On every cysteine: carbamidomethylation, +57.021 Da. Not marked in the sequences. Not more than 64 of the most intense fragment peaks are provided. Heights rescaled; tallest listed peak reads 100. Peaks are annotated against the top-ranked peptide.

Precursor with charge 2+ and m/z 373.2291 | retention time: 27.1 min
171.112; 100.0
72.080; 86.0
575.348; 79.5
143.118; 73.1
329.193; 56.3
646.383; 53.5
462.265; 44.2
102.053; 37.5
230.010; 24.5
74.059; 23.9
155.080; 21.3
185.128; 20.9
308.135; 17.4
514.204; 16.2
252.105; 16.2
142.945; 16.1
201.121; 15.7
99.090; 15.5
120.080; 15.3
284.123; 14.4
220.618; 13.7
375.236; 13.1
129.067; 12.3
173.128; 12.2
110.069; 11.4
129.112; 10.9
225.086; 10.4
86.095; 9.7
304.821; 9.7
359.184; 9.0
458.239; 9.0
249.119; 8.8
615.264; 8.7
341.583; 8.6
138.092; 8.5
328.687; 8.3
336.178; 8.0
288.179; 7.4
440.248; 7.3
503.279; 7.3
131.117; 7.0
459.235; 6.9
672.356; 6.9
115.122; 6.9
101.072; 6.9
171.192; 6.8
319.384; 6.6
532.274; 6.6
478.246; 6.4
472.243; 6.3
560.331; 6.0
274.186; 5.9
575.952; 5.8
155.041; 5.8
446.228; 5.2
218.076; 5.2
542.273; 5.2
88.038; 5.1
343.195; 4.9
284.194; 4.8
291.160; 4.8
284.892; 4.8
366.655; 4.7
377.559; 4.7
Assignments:
| m/z | ion |
|---|---|
| 274.186 | y2 +VR |
| 375.236 | y3 +T |
| 462.265 | y4 +S |
| 575.348 | y5 +L |
| 288.179 | y5++ |
| 646.383 | y6 +A |
| 171.112 | b2 +VA |
| 284.194 | b3 +L |
| 143.118 | a2 |
| 173.128 | int LS-CO |
| 185.128 | int AL |
| 201.121 | int LS |
| 72.080 | V immonium |
| 74.059 | T immonium |
| 86.095 | L/I immonium |
| 129.112 | R immonium |
Potential peptides:
1. VALSTVR	90%
Molecular formula: C32H60N10O10; Monoisotopic mass: 744.4494 Da; Precursor mass error: -7.7 ppm; Share of listed intensity explained: 52%; Cleavages seen: 5 of 6; Source protein: DUF4349 domain-containing protein (HFX_1668, I3R564); Location: 209-215

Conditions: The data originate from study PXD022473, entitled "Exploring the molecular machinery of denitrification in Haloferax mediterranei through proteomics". Taxon: Haloferax mediterranei ATCC 33500. Recorded for this sample: strain: R-4 (ATCC 33500); material: membrane fraction (detergent micelles); genotype: wild type; treatment: anaerobic with 50 mM nitrate (denitrifying); time: 6 days anaerobic incubation; medium: 20% salt water with 0.5% yeast extract; extract: Triton X-100 solubilised membrane proteins; method: reversed-phase peptide LC, positive ESI QTOF, Auto MS/MS. Proteins were cut into peptides with trypsin. Fragmentation mode: CID.